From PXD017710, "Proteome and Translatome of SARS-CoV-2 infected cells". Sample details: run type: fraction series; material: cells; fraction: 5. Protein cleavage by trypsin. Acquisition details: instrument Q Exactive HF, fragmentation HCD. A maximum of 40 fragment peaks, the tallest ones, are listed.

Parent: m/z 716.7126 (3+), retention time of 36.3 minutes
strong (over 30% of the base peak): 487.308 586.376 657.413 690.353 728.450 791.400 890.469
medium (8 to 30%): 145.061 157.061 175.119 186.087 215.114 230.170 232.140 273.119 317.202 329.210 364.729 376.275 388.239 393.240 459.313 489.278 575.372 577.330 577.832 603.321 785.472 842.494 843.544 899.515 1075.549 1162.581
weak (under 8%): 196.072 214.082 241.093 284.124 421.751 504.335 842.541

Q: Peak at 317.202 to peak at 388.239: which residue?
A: That is a gap of 71.037, so it matches alanine (A) (residue mass 71.037).

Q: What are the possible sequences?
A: [TMT6plex]-SAVVAAGGGSSGQVTSNGSIGR, 0.99

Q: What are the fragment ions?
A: 145.061 [GS internal]; 175.119 [y1]; 186.087 [GQ internal]; 215.114 [y2-17]; 230.170 [whole tag]; 232.140 [y2]; 273.119 [SGQ internal]; 317.202 [b1]; 388.239 [b2]; 459.313 [a3]; 487.308 [b3]; 489.278 [y5]; 586.376 [b4]; 603.321 [y6]; 657.413 [b5]; 690.353 [y7]; 728.450 [b6]; 785.472 [b7]; 791.400 [y8]; 842.494 [b8]; 890.469 [y9]; 899.515 [b9]; 1075.549 [y11]; 1162.581 [y12]

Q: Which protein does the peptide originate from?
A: Putative lipid scramblase CLPTM1 (CLPTM1, O96005), residues 12 to 33.